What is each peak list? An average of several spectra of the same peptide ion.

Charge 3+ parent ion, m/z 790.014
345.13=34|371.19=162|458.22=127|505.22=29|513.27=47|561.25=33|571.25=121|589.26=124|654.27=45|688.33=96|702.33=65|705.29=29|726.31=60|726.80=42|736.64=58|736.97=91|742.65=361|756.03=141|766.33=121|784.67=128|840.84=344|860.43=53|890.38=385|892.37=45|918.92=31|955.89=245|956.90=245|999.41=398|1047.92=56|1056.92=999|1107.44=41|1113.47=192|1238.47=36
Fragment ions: y4 = 505.22, y13 2+ = 726.31, y15 2+ = 840.84, y16 2+ = 890.38, y17 2+ = 955.89, y18 2+ = 999.41, y19 2+ = 1056.92, y20 2+ = 1113.47, y20 3+ = 742.65, y21 3+ = 766.33, b4 = 371.19, b5 = 458.22, b6 = 589.26, b7 = 688.33, y19-H2O 2+ = 1047.92, b6-H2O = 571.25, y13 2+ isotope = 726.80
Best hit: AAIDSMVNDTLMDDDGKADNEK
How sure: probable
Matched intensity: 77%

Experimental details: The biological material was derived from Zea mays. Spectra were acquired by CID fragmentation.